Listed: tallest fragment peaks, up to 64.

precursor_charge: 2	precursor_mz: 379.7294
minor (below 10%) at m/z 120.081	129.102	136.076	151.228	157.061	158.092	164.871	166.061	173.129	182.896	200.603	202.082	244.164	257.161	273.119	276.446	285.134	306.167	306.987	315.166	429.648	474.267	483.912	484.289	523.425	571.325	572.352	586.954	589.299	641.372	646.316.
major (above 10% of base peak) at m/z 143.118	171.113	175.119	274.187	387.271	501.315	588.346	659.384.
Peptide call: VASNIVR
Confidence: very high
Also possible: none
Mods: none | Elemental formula: C32H59N11O10 | Precursor mass error: -0.5 ppm | Matched intensity: 87% | Cleavages seen: 6 of 6 | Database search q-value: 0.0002
Assignments:
| m/z | ion |
|---|---|
| 143.118 | a2 |
| 158.092 | y1-NH3 |
| 171.113 | b2 |
| 175.119 | y1 |
| 202.082 | int. SN |
| 257.161 | y2-NH3 |
| 273.119 | int. ASN |
| 274.187 | y2 |
| 315.166 | int. SNI |
| 387.271 | y3 |
| 484.289 | y4-NH3 |
| 501.315 | y4 |
| 571.325 | y5-NH3 |
| 588.346 | y5 |
| 641.372 | y6-H2O |
| 659.384 | y6 |

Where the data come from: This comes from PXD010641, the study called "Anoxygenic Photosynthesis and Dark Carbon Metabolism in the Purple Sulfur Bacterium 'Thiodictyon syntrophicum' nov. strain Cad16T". The sample originates from Candidatus Thiodictyon syntrophicum str. Cad16. Sample conditions: strain: Cad16T; genome: GCA_002813775.1; material: cells from in situ dialysis bag culture; medium: autotrophic Pfennig's medium II; setting: Lake Cadagno chemocline, in situ. Cleavage enzyme: trypsin. The instrument was Q Exactive, and the fragmentation method was HCD.